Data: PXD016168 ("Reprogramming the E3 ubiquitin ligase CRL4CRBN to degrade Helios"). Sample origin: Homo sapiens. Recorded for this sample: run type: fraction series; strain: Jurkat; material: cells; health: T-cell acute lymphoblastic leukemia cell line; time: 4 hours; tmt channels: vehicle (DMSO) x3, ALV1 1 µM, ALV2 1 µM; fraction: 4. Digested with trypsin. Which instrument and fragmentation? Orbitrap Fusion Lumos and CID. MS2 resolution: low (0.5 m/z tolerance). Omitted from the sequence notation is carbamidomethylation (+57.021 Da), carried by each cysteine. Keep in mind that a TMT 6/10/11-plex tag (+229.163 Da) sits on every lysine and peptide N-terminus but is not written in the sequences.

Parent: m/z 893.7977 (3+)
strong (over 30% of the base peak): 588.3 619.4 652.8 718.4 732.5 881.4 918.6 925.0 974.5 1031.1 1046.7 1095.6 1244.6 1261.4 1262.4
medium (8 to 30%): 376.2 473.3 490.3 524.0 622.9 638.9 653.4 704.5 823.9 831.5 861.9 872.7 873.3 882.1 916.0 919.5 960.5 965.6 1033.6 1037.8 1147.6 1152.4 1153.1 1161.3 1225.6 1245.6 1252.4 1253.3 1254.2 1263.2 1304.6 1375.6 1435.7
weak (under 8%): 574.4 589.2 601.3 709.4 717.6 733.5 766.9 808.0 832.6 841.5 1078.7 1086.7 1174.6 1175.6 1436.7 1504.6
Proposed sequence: ENDKTEEMPNDSVLENK
Confidence in the match: 99%
Mods: only the fixed ones
Calculated monoisotopic mass: 2678.3678 Da
Error: +1.3 ppm
Matched intensity: 78%
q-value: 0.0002
Protein: Nuclear autoantigenic sperm protein (NASP, P49321)
Residues: 486-502
Species: Homo sapiens
Observed mass: 2678.371 Da
Residues whose order the peaks leave open: N2-D3, K4-T5
Peak labels:
y1: 376.2
y2: 490.3
y3: 619.4
y4: 732.5
y5: 831.5
y6: 918.6
y7: 1033.6
y8: 1147.6
y8^2+: 574.4
y9: 1244.6
y9^2+: 622.9
y10: 1375.6
y11: 1504.6
y16^2+: 1161.3
b3: 588.3
b5^2+: 524.0
b6: 1175.6
b7: 1304.6
b7^2+: 652.8
b8: 1435.7
b8^2+: 718.4
b9^2+: 766.9
b10^2+: 823.9
b11^2+: 881.4
b12^2+: 925.0
b13^2+: 974.5
b14^2+: 1031.1
b15^2+: 1095.6
y3-H2O: 601.3
b8-H2O^2+: 709.4
b11-H2O^2+: 872.7
b12-H2O^2+: 916.0
b13-H2O^2+: 965.6
b15-H2O^2+: 1086.7
y14^2+ or b5: 1046.7
b16^2+ or y16-H2O^2+: 1152.4
b3 isotope: 589.2
y4 isotope: 733.5
y5 isotope: 832.6
y6 isotope: 919.5
y9 isotope: 1245.6
b8 isotope: 1436.7